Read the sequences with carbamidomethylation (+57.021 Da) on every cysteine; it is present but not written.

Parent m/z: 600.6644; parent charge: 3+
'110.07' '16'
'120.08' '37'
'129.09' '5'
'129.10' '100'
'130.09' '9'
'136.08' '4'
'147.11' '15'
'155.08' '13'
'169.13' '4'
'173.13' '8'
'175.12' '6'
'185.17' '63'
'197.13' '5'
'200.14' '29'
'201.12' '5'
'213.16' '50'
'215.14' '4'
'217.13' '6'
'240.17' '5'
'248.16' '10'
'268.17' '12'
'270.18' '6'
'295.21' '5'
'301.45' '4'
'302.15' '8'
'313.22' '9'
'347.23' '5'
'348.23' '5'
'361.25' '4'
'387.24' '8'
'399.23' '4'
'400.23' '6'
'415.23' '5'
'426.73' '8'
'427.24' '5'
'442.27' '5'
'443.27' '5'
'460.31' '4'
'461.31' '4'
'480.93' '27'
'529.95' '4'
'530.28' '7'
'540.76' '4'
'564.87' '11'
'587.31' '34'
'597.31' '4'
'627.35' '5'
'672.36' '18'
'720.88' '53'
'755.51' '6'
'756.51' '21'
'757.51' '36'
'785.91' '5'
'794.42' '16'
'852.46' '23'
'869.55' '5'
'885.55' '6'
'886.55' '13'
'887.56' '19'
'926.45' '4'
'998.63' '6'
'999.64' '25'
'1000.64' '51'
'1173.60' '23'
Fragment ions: 147.11 = y_1 +K; 248.16 = y_2 +T; 361.25 = y_3 +L; 627.35 = y_5 +HE; 852.46 = y_7 +PQ; 426.73 = y_7²⁺; 1173.60 = y_10 +PSH; 587.31 = y_10²⁺; 672.36 = y_12²⁺ +GL; 720.88 = y_13²⁺ +P; 480.93 = y_13³⁺; 794.42 = y_14²⁺ +F; 529.95 = y_14³⁺; 213.16 = b_2 +VI; 129.10 = y_1-H2O; 130.09 = y_1-NH3; 785.91 = y_14-NH3²⁺; 185.17 = a_2; 155.08 = PG internal; 197.13 = LT-H2O internal; 215.14 = LT internal; 268.17 = PGL internal; 302.15 = FPG internal; 415.23 = IFPG internal; 110.07 = Imm-H; 120.08 = Imm-F
ID: VIFPGLPSHPQHELTK
Confidence in the match: almost certain, 99%
Mods: none; Chemical formula: C84H130N22O22; Bonds covered: 9 of 15; Species: Danio rerio; Precursor neutral mass: 1798.971 Da; Residues whose order the peaks leave open: V1-I2, G5-L6, P7-H9, P10-Q11, H12-E13

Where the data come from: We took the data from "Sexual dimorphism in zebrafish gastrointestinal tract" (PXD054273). The sample is from Danio rerio. Conditions of this sample: material: gastrointestinal tract. The digesting enzyme was trypsin. Spectra were recorded on Q Exactive HF using HCD fragmentation.